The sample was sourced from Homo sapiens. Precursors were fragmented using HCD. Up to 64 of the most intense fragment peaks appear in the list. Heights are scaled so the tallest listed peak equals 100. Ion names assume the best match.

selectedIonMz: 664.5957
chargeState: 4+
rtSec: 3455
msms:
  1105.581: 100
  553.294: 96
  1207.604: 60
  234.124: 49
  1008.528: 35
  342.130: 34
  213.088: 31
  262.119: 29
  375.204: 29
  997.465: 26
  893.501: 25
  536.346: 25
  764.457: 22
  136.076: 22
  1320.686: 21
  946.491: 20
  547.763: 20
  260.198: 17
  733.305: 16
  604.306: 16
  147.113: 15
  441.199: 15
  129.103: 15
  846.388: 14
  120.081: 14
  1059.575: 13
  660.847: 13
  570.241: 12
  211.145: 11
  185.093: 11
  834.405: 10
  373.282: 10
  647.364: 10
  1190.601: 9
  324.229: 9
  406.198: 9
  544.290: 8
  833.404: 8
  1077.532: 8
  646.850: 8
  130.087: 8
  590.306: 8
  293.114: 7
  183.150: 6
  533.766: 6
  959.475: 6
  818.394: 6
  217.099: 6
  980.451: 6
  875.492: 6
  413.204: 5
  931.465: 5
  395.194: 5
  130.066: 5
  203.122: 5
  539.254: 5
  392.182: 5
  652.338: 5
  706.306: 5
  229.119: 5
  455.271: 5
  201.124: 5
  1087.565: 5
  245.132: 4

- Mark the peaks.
  * 120.081 = Imm-F
* 129.103 = y1-H2O
* 130.087 = y1-NH3
* 136.076 = Imm-Y
* 147.113 = y1
* 183.150 = int(PL-CO)
* 185.093 = int(PD-CO)
* 201.124 = int(LS)
* 211.145 = int(PL)
* 213.088 = int(PD)
* 229.119 = int(EV)
* 234.124 = a2
* 245.132 = int(IM)
* 260.198 = y2
* 262.119 = b2
* 293.114 = int(EY)
* 324.229 = int(PLI)
* 342.130 = int(PDE)
* 373.282 = y3
* 375.204 = b3
* 392.182 = int(VEY)
* 406.198 = int(EYL)
* 441.199 = int(VPDE)
* 455.271 = int(PLIM)
* 536.346 = y4
* 539.254 = b9-NH3^2+
* 544.290 = y9-H2O^2+
* 547.763 = b9^2+
* 553.294 = y9^2+
* 570.241 = int(PDEVE)
* 604.306 = b10^2+
* 652.338 = b11-NH3^2+
* 660.847 = b11^2+
* 706.306 = b6
* 733.305 = int(PDEVEY)
* 764.457 = y6
* 834.405 = b7
* 875.492 = y7-H2O
* 893.501 = y7
* 997.465 = b8
* 1008.528 = y8
* 1087.565 = y9-H2O
* 1105.581 = y9
* 1207.604 = b10
* 1320.686 = b11

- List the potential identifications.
  NFLSEDKYPLIMVPDEVEYLLK
Posterior probability: 99%

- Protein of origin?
  Differentially expressed in FDCP 6 homolog (DEF6, Q9H4E7), residues 126 to 147.

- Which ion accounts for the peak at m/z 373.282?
  m/z 373.282 corresponds to y3, i.e. the last 3 residues (LLK), charge 1+.

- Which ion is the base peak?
  The peak at m/z 1105.581 is assigned to y9, which represents the last 9 residues (PDEVEYLLK), charge 1+.

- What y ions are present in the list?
  y1, y2, y3, y4, y6, y7, y8 and y9.